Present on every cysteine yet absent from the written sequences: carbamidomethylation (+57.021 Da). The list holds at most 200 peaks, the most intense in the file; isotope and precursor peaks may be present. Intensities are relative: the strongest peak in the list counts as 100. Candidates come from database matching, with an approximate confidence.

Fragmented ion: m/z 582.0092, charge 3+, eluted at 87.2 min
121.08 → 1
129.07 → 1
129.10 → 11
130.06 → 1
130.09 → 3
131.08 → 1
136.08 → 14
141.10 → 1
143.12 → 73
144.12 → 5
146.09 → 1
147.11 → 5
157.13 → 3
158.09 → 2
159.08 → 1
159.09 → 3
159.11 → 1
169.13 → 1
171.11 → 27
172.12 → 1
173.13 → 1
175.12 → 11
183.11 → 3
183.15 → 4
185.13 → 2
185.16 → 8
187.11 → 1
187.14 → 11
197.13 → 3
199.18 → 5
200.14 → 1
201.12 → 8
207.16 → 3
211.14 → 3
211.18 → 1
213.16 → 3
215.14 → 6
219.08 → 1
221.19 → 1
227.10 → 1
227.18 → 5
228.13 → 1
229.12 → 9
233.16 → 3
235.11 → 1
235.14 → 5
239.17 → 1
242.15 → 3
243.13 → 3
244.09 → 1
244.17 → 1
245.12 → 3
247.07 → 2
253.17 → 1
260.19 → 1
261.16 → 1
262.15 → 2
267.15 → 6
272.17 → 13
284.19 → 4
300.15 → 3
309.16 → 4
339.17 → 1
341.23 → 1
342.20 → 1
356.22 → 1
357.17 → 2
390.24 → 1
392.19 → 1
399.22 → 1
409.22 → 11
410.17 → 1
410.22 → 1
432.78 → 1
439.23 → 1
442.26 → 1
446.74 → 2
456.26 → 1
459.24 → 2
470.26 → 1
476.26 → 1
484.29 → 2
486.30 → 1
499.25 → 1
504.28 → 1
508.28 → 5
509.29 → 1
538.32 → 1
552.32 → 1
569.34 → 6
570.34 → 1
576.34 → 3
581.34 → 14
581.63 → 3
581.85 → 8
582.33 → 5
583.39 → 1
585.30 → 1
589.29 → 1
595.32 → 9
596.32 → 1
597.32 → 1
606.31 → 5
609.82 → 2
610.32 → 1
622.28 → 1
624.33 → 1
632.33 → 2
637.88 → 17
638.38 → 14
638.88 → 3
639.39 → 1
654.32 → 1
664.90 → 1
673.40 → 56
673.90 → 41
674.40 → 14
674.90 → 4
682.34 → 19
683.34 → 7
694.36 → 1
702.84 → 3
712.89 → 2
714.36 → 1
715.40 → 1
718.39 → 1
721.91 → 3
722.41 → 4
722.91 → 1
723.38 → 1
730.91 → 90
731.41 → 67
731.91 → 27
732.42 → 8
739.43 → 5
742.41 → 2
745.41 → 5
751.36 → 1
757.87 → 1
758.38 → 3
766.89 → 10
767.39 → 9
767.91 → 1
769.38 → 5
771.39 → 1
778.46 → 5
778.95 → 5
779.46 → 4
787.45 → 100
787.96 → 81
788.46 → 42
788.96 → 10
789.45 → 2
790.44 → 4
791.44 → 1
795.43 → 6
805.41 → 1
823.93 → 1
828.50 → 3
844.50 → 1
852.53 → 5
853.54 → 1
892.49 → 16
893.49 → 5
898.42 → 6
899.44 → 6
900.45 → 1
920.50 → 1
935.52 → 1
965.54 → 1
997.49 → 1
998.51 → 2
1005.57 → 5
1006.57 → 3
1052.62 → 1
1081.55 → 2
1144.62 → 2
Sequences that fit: {"GILDAIRLPLSSVFSR": "very strong, 99%"}
PTMs: none; Calculated monoisotopic mass: 1743.0043 Da; Bonds covered: 13 of 15; Protein's organism: Nasonia vitripennis
Labelled peaks: 787.45 y_14++; 730.91 y_13++; 787.96 y_14++ isotope; 143.12 a_2+; 731.41 y_13++ isotope; 673.40 y_12++; 788.46 y_14++ 2nd isotope; 673.90 y_12++ isotope; 731.91 y_13++ 2nd isotope; 171.11 b_2+; 682.34 y_6+; 637.88 y_11++; 892.49 y_8+; 674.40 y_12++ 2nd isotope; 638.38 y_11++ isotope; 175.12 y_1+; 409.22 y_3+; 788.96 y_14++ 3rd isotope; 229.12 int(LD); 595.32 y_5+; 201.12 int(LS); 732.42 y_13++ 3rd isotope; 683.34 y_6+ isotope; 795.43 y_7+; 508.28 y_4+; 893.49 y_8+ isotope; 1005.57 y_9+; 778.46 y_14-H2O++; 852.53 b_8+; 778.95 y_14-NH3++; 199.18 int(IL-CO); 227.18 int(IL); 144.12 a_2+ isotope; 739.43 b_7+; 284.19 b_3+; 722.41 y_13-H2O++ isotope; 183.15 int(LP-CO); 638.88 y_11++ 2nd isotope; 721.91 y_13-H2O++; 157.13 int(AI-CO); 300.15 int(LDA); 1006.57 y_9+ isotope; 211.14 int(LP); 183.11 int(LS-H2O); 245.12 y_2-NH3+; 576.34 prec-NH3+++; 158.09 y_1-NH3+; 185.13 int(AI); 446.74 y_8++; 262.15 y_2+; 399.22 b_4+; 173.13 int(LS-CO); 341.23 int(AIR); 410.22 y_3+ isotope; 470.26 b_5+; 392.19 y_3-NH3+; 596.32 y_5+ isotope; 442.26 a_5+; 159.11 int(SV-CO); 639.39 y_11++ 3rd isotope; 509.29 y_4+ isotope; 456.26 int(DAIR); 342.20 int(ILD); 172.12 b_2+ isotope; 235.11 int(FS); 187.11 int(SV)

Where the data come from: The specimen is from Nasonia vitripennis. Protease: trypsin. MS instrument: Q Exactive HF.